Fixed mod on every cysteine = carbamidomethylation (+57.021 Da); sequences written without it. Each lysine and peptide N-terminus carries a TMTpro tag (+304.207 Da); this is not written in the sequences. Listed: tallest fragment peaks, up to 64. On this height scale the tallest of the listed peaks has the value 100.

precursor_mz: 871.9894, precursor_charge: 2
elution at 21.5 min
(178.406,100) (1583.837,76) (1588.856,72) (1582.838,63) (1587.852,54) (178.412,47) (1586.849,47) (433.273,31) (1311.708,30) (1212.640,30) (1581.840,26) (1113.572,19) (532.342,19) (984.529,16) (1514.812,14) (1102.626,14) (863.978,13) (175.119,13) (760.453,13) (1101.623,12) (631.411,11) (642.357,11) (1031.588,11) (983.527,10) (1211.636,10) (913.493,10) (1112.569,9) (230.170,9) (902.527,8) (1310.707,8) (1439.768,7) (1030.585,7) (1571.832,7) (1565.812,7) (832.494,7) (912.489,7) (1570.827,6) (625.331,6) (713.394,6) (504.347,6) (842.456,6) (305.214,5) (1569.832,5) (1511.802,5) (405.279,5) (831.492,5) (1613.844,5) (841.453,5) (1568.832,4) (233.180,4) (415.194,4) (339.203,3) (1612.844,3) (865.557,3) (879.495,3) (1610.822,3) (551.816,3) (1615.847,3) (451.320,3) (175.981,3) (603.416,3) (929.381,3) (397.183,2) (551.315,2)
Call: QVVEAAQAPIQER
Certainty: very strong
Chemical formula: C69[13C]7H128N20[15N]2O24
Calculated monoisotopic mass: 1741.9647 Da
Share of listed intensity explained: 24%
Bonds covered: 9 of 12
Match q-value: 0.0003
From protein: Ladinin-1 (LAD1, O00515)
Position in protein: 100-112
Organism: Homo sapiens
Observed mass: 1741.964 Da
Interpreted peaks: 433.273: b(1), 532.342: b(2), 1102.626: b(8) M+1, 175.119: y(1), 760.453: b(4), 1101.623: b(8), 631.411: b(3), 642.357: y(5), 983.527: y(9), 1211.636: y(11), 1112.569: y(10), 902.527: b(6), 1310.707: y(12), 1030.585: b(7), 912.489: y(8), 625.331: y(5)-NH3, 713.394: y(6), 504.347: a(2), 305.214: cleaved tag, 405.279: a(1), 831.492: b(5), 841.453: y(7), 415.194: y(3)-NH3, 339.203: PIQ internal, 603.416: a(3)

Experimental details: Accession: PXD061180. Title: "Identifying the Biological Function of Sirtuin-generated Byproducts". The sample material stems from Homo sapiens. Sample conditions: strain: HCT116; material: cell lysate; extract: soluble fraction after 48-58 °C heat gradient; multiplexed treatments: water control, O-acetyl-ADP-ribose, ADP-ribose, nicotinamide, NAD, AMP (1 mM each). The protease used was trypsin. The measurements used Orbitrap Fusion Lumos as the mass spectrometer and HCD for fragmentation.